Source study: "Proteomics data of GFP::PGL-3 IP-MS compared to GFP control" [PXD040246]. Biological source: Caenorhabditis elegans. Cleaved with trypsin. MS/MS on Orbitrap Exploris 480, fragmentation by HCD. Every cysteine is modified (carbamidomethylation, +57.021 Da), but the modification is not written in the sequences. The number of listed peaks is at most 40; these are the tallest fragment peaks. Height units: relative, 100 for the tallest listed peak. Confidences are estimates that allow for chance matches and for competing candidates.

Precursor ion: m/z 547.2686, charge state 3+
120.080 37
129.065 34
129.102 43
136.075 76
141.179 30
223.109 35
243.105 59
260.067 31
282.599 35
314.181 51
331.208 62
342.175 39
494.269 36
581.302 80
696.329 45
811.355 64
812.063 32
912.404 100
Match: AGNVVSSITDDSYGVR (confidence 99%)
Mods: none
Mass error: -0.6 ppm
Matched intensity: 73%
Bonds covered: 9 of 15
Measured neutral mass: 1638.784 Da
Order taken from the database: A1-G2, V5-I8, G14-R16
Fragment matches: y3 = 331.208, y4 = 494.269, y5 = 581.302, y6 = 696.329, y7 = 811.355, y8 = 912.404, b2 = 129.065, b3 = 243.105, b4 = 342.175, y3-NH3 = 314.181, immonium Y = 136.075